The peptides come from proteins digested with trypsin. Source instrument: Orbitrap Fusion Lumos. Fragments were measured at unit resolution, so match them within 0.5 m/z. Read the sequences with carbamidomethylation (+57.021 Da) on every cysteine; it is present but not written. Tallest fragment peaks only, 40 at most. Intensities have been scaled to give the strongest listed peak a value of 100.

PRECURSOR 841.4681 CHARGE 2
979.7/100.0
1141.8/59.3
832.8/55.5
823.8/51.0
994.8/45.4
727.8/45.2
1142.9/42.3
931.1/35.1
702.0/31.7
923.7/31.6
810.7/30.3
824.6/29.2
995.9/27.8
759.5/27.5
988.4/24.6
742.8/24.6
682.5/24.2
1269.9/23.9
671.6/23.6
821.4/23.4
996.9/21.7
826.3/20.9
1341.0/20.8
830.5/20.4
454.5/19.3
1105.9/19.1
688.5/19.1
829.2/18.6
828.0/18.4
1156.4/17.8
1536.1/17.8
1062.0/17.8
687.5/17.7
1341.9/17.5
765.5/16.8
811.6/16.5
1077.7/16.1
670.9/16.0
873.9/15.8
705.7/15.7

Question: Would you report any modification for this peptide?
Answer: No, nothing to report.

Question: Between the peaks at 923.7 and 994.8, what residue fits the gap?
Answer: Delta = 71.1; match: alanine (A) (residue mass 71.0).

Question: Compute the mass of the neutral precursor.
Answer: The expression (m/z − 1.00728) × 2 evaluates to 1680.922 Da.

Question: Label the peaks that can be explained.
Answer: 454.5 = y_4; 682.5 = y_6; 688.5 = b_6; 727.8 = y_13^2+; 759.5 = b_7; 810.7 = y_7; 811.6 = y_7 13C; 832.8 = prec-H2O^2+; 923.7 = y_8; 994.8 = y_9; 995.9 = y_9 13C; 1141.8 = y_10; 1142.9 = y_10 13C; 1269.9 = y_11; 1341.0 = y_12; 1341.9 = y_12 13C; 1536.1 = b_14

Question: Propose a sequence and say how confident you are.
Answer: DIIAQFALQEVGHLK
P(correct): 99%

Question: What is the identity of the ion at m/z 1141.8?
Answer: That's y_10 at m/z 1141.8, in other words the last 10 residues (FALQEVGHLK), charge 1+.

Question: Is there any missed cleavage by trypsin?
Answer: Count: 0.

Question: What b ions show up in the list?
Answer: b6, b7 and b14.